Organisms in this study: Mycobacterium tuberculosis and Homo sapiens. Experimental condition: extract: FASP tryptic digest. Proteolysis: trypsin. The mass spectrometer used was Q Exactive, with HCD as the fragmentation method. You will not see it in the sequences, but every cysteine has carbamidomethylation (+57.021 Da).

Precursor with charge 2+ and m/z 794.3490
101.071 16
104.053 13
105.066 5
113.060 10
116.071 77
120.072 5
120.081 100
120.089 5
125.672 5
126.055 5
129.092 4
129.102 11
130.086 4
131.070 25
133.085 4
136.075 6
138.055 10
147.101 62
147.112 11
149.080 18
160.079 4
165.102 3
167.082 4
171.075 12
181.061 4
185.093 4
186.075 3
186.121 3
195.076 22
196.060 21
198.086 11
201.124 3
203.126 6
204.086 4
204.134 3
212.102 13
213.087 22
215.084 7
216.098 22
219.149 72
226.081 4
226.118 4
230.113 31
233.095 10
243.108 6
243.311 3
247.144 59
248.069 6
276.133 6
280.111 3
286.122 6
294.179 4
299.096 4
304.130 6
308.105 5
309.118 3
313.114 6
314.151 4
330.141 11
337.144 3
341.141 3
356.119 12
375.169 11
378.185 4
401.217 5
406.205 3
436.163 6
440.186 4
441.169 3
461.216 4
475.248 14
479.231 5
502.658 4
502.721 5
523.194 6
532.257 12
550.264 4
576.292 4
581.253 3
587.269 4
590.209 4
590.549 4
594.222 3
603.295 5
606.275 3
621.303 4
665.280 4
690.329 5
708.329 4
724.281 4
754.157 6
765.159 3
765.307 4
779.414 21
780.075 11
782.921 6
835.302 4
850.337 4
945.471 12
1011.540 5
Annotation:
116.071  y1 +P
230.113  y2 +N
247.144  b2 +FV
378.185  b3 +M
479.231  b4 +T
550.264  b5 +A
621.303  b6 +A
708.329  b7 +S
212.102  y2-H2O
213.087  y2-NH3
341.141  y3-NH3
461.216  b4-H2O
532.257  b5-H2O
603.295  b6-H2O
690.329  b7-H2O
219.149  a2
198.086  int(QS-H2O)
215.084  int(MT-H2O)
216.098  int(QS)
233.095  int(MT)
243.108  int(QN)
248.069  int(SC)
276.133  int(FQ)
280.111  int(CF-CO)
286.122  int(MTA-H2O)
304.130  int(MTA)
308.105  int(CF)
330.141  int(SQN)
375.169  int(MTAA)
436.163  int(CFQ)
523.194  int(SCFQ)
101.071  imm(Q)
104.053  imm(M)
120.081  imm(F)
Leading candidate: FVMTAASCFQSQNP 99%
Modifications: only the fixed ones
Formula: C68H102N18O22S2
Calculated monoisotopic mass: 1586.6857 Da
Matched intensity: 54%
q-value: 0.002
Taxon: Homo sapiens
Precursor neutral mass: 1586.683 Da
Cleavage: one end was not made by the enzyme
Stretches of unproven order: F1-V2, C8-Q12